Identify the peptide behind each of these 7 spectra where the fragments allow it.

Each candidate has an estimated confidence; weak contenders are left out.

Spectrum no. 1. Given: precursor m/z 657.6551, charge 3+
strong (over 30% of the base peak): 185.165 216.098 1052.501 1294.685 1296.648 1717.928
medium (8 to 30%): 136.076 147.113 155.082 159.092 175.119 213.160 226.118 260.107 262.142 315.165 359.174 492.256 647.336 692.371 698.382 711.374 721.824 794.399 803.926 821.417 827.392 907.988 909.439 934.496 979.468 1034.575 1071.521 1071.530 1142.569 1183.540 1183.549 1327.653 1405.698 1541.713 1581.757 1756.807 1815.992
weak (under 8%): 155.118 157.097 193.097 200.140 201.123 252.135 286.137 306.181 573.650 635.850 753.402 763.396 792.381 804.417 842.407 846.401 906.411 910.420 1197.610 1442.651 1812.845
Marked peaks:
y1 +K: 147.113
y2 +D: 262.142
y6: 711.374
y9 +PED: 1052.501
y10 +M: 1183.540
y12 +MQ: 1442.651
y12++: 721.824
y13 +V: 1541.713
y15 +SQ: 1756.807
b2 +VL: 213.160
a2: 185.165
internal SQV: 315.165
internal QVM: 359.174
ID: VLSQVMQMPEDHQALDK as its M+2 isotope
Confidence: 98%
Lower-ranked matches: nothing close

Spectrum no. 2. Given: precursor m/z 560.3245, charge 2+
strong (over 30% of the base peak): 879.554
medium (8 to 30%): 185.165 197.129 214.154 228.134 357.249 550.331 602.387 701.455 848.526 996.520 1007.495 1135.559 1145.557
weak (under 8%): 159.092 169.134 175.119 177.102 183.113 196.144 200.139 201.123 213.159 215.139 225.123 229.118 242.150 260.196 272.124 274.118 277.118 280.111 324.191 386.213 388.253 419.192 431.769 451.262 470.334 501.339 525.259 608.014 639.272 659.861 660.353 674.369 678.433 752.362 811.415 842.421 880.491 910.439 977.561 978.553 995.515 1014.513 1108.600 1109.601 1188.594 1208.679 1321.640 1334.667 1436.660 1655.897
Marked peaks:
y2 +LK: 260.196
y3 +Q: 388.253
y4 +I: 501.339
y5 +T: 602.387
y6 +V: 701.455
y7 +F: 848.526
y8 +E: 977.561
b3 +AAE: 272.124
b4 +F: 419.192
ID: AAEFVTIQLK
Confidence: 90%
Lower-ranked matches: nothing close

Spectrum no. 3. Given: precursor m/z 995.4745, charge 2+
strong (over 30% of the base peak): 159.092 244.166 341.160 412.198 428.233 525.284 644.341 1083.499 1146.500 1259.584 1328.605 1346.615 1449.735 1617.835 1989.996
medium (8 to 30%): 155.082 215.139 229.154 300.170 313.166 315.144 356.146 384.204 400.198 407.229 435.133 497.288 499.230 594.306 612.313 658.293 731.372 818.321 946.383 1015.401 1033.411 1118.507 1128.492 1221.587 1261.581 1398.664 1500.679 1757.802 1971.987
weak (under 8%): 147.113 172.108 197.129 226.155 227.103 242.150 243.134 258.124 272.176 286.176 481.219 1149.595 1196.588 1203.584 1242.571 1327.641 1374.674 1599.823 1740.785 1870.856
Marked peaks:
y6: 644.341
y7 +S: 731.372
b6: 658.293
b7 +C(+57.02): 818.321
b9 +GA: 946.383
b10 +S: 1033.411
b11 +L: 1146.500
b12 +L: 1259.584
b13 +S: 1346.615
b15 +PG: 1500.679
b17 +WA: 1757.802
y2-H2O: 215.139
y3-H2O: 286.176
b10-H2O: 1015.401
b11-H2O: 1128.492
b12-NH3: 1242.571
b13-H2O: 1328.605
b17-NH3: 1740.785
a11: 1118.507
internal GWA: 315.144
internal PGW: 341.160
internal PGWA: 412.198
internal PGWAL: 525.284
W immonium: 159.092
ID: VYGSHNC(+57.02)GASLLSPGWALT
Confidence: 99%
Lower-ranked matches: nothing close

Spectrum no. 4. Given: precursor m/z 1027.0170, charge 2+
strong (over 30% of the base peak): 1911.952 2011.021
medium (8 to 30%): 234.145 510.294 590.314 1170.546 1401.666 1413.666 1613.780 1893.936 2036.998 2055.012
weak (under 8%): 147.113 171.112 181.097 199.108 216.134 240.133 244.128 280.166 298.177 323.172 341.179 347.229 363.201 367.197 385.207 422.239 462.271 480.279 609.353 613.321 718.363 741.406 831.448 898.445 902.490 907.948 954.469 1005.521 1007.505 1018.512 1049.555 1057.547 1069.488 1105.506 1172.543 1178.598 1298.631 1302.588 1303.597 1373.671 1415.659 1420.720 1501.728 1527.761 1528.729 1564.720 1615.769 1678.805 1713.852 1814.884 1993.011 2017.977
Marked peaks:
y1 +K: 147.113
y2 +S: 234.145
y3 +L: 347.229
y4 +Y: 510.294
y5 +V: 609.353
y8 +GC(+57.02)Q: 954.469
y9 +D: 1069.488
y10 +T: 1170.546
y11 +K: 1298.631
y12 +D: 1413.666
y14 +SI: 1613.780
b2 +(+43.01)-VP: 240.133
b3 +T: 341.179
y2-H2O: 216.134
y16-H2O++: 898.445
y17-NH3: 1893.936
b3-H2O: 323.172
b4-H2O: 422.239
parent-NH3++: 1018.512
internal PTV-H2O: 280.166
internal PTV: 298.177
internal PTVS: 385.207
internal PTVSID: 613.321
ID: (+43.01)-VPTVSIDKTDGC(+57.02)QVYLSK
Confidence: 90%
Lower-ranked matches: nothing close

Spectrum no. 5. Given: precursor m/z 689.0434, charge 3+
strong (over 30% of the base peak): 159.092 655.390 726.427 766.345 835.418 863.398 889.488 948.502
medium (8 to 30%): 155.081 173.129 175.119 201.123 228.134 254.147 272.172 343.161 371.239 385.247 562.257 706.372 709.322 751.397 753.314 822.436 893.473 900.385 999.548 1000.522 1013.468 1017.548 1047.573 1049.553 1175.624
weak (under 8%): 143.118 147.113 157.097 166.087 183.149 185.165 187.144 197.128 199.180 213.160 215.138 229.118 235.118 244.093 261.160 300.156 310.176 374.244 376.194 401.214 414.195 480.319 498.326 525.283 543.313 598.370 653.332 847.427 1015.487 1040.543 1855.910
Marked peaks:
y1 +R: 175.119
y2 +P: 272.172
y3 +V: 371.239
y5 +NI: 598.370
y6 +G: 655.390
y7 +A: 726.427
y8 +Y: 889.488
y9 +Q: 1017.548
b5: 543.313
b6 +Y: 706.372
b7 +E: 835.418
b8 +L: 948.502
b9 +V: 1047.573
b10 +Q: 1175.624
y9-NH3: 1000.522
ID: KVSDLYELVQYAGNIVPR as its M+1 isotope
Confidence: 99%
Lower-ranked matches: nothing close

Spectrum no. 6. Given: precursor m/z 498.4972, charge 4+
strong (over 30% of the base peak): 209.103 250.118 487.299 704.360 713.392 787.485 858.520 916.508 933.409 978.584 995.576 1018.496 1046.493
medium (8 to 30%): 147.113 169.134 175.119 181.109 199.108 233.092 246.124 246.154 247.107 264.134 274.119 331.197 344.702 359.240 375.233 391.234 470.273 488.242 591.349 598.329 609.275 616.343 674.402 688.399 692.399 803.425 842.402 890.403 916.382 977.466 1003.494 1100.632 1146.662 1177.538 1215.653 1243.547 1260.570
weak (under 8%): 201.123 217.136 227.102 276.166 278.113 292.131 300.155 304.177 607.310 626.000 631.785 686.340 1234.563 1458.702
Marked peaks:
y1 +R: 175.119
y2 +A: 246.154
y3 +I: 359.240
y4 +Q: 487.299
y5 +E: 616.343
y6 +P: 713.392
b7: 933.409
b8 +L: 1046.493
b9 +M: 1177.538
y4-NH3: 470.273
y5-H2O: 598.329
b7-NH3: 916.382
b10-H2O: 1260.570
a8: 1018.496
ID: (+43.01)-HRIEHC(+57.02)GLMTPEQIAR
Confidence: 65%
Lower-ranked matches: nothing close

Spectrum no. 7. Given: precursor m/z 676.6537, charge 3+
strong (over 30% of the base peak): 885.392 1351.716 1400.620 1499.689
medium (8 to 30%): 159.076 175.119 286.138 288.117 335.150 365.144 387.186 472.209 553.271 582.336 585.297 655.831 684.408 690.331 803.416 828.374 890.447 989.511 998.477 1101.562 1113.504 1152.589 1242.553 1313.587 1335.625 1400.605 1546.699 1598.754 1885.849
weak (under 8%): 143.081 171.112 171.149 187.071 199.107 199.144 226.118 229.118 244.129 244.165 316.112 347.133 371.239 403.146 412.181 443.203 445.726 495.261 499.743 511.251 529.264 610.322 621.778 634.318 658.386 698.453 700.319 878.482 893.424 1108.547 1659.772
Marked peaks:
y1 +R: 175.119
y2 +C(+57.02): 335.150
y3 +H: 472.209
y4 +L: 585.297
y5 +D: 700.319
y7 +GA: 828.374
y8 +G: 885.392
y8++: 443.203
y9 +L: 998.477
y9++: 499.743
y10 +D: 1113.504
y11 +E: 1242.553
y11++: 621.778
y12 +A: 1313.587
y13 +S: 1400.620
y14 +V: 1499.689
y15 +V: 1598.754
y18 +TGE: 1885.849
b2 +AA: 143.081
b3 +T: 244.129
b6 +GEV: 529.264
b3-H2O: 226.118
b5-H2O: 412.181
b6-H2O: 511.251
b7-H2O: 610.322
internal TG: 159.076
internal LG: 171.112
internal VV-CO: 171.149
internal GE: 187.071
internal VV: 199.144
internal EV: 229.118
internal GEV: 286.138
internal TGE: 288.117
internal AED: 316.112
internal TGEV: 387.186
internal SAED: 403.146
ID: AATGEVVSAEDLGGADLHC(+57.02)R
Confidence: 75%
Lower-ranked matches: nothing close

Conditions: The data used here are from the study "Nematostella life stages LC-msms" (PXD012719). The biological material was derived from Nematostella vectensis. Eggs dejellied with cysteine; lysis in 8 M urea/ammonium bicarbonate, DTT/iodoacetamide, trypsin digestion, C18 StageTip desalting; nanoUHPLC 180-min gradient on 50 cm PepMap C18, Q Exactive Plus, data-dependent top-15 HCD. Protease used: trypsin. Note that fragments of known charge are reported as if singly charged.